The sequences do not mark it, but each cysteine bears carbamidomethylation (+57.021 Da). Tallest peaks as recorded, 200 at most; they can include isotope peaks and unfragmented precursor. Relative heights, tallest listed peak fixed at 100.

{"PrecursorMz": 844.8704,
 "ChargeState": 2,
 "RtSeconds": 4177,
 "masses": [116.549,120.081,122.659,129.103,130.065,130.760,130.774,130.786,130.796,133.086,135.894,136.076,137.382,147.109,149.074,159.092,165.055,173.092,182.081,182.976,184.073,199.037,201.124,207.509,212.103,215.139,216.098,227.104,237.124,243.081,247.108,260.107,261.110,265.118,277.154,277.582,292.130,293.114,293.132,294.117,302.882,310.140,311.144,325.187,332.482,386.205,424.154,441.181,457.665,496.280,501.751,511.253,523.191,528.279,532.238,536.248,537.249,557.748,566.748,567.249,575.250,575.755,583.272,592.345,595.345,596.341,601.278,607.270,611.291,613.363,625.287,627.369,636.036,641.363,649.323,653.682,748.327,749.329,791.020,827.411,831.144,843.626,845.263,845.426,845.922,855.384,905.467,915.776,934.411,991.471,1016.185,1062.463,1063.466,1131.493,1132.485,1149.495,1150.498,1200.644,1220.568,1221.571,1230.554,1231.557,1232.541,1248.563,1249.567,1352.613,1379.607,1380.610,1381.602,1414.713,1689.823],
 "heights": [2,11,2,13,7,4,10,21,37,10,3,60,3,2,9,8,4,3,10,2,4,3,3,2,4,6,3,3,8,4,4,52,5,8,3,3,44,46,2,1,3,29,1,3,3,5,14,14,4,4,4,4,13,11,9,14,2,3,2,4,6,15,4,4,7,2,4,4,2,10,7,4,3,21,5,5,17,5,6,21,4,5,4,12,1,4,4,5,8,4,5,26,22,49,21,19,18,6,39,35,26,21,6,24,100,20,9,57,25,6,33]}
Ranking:
  YTDRPDWQSVMQY: near certain
Calculated mass: 1687.7301 Da
Precursor mass error: -2.3 ppm
From protein: Cytospin-B (SPECC1, Q5M775)
Neutral mass: 1687.726 Da
Fragment matches: 136.076: immonium Y; 159.092: immonium W; 182.081: y_1; 237.124: a_2; 247.108: b_2-H2O; 265.118: b_2; 292.130: y_2-H2O; 293.114: y_2-NH3; 293.132: y_2-H2O iso1; 294.117: y_2-NH3 iso1; 310.140: y_2; 311.144: y_2 iso1; 424.154: y_3-NH3; 441.181: y_3; 536.248: b_4; 537.249: b_4 iso1; 575.250: b_9++; 748.327: b_6; 749.329: b_6 iso1; 934.411: b_7; 1062.463: b_8; 1063.466: b_8 iso1; 1131.493: b_9-H2O; 1149.495: b_9; 1150.498: b_9 iso1; 1220.568: a_10; 1221.571: a_10 iso1; 1230.554: b_10-H2O; 1231.557: b_10-H2O iso1; 1248.563: b_10; 1379.607: b_11

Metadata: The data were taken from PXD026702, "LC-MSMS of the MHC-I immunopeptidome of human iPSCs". Species: Homo sapiens. The study profiles MHC class I-presented peptides of human induced pluripotent stem cells to find pluripotency-associated peptides that could serve as shared tumor-specific antigens. Three iPSC lines were analysed either untreated or after interferon gamma treatment to raise MHC-I levels, each in two technical injections. Experimental condition: strain: Fibro-iPSC; material: cells; treatment: interferon gamma; dose: 40 ng/mL; time: 72 hours; extract: MHC class I immunoprecipitation (W6/32). Prep note: protease digestion skipped. Run on Q Exactive HF.